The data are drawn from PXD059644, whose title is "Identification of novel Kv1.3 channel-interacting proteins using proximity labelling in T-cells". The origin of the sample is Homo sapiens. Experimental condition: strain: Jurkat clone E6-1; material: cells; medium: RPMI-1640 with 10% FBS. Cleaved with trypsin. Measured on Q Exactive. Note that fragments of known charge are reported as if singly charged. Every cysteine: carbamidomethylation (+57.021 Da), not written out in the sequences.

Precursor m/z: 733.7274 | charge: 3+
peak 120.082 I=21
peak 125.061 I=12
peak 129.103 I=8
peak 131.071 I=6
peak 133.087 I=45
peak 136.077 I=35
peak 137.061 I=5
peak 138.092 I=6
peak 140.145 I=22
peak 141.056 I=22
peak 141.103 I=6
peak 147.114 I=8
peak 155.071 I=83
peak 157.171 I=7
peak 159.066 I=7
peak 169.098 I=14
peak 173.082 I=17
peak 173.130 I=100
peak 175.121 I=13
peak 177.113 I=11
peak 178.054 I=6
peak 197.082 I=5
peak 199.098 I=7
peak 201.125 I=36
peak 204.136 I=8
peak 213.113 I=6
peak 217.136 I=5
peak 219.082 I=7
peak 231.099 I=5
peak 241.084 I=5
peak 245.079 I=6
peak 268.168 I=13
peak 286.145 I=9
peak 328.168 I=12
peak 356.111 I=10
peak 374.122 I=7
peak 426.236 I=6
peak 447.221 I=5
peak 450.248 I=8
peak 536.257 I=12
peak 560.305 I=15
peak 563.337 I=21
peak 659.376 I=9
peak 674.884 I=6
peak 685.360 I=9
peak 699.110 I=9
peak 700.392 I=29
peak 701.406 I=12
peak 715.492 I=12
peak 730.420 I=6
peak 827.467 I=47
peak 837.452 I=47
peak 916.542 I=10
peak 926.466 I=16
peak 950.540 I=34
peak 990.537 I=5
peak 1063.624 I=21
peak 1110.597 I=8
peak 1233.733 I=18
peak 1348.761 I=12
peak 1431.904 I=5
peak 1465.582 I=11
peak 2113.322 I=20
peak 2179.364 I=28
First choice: EPPFTLPSGLAVYPAVLQDGK
Probability correct: 0.99
PTMs: none | Calculated mass: 2198.1623 Da | Share of listed intensity explained: 24% | Bonds covered: 11 of 20 | Species: Homo sapiens | Observed mass: 2198.160 Da | Order not fixed by the main ion series: E1-L6, P7-G9, L10-A11, Q18-D19
Peak annotations:
- 147.114: y_1
- 204.136: y_2
- 447.221: y_4
- 560.305: y_5
- 659.376: y_6
- 730.420: y_7
- 827.467: y_8
- 990.537: y_9
- 685.360: b_6
- 926.466: b_9
- 1110.597: b_11
- 129.103: y_1-18
- 700.392: y_14-18^2+
- 268.168: PAV internal
- 426.236: PSGLA internal
- 120.082: F immonium
- 136.077: Y immonium